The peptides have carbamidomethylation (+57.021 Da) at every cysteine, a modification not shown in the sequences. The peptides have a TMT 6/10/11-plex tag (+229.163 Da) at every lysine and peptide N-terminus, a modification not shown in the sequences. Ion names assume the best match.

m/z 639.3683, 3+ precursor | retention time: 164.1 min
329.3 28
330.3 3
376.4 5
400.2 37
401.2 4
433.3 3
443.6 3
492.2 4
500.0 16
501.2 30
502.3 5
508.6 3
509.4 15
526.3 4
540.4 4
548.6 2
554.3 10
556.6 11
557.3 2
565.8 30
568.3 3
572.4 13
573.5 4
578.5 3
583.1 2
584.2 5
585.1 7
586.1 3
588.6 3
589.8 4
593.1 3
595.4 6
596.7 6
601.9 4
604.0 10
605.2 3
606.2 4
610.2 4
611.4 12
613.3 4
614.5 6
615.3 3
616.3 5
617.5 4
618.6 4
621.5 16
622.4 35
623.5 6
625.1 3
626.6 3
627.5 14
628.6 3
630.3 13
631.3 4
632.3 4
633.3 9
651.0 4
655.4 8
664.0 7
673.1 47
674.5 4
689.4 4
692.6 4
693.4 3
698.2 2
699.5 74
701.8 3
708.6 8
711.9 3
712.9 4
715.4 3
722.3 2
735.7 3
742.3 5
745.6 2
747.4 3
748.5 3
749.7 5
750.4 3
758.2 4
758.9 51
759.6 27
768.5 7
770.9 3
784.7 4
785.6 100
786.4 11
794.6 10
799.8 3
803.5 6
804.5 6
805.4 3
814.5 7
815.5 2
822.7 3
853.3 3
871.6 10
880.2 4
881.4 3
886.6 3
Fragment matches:
329.3 y3
400.2 y4
401.2 y4 iso1
501.2 y5
502.3 y5 iso1
554.3 y6-H2O
565.8 b8++
572.4 y6 or y11++
622.4 b9++
673.1 b10++ or y7
699.5 b11-H2O++
708.6 b11++
758.9 b12++
785.6 b13-H2O++
794.6 b13++
871.6 b15++
Putative peptide: MLVEAIMLLTATAPGR
Match probability: 99%
Also possible: -
Formula: C82[13C]4H151N20[15N]O23S2
Error: -0.4 ppm
Cleavages seen: 6 of 15
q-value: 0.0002
From protein: Protein HGH1 homolog (HGH1, Q9BTY7)
Taxon: Homo sapiens
Measured neutral mass: 1915.083 Da

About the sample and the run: Origin (species): Homo sapiens. Digestion: trypsin. Instrument used: Orbitrap Fusion Lumos. Fragmentation used: CID. Expect fragment mass errors of up to 0.5 m/z.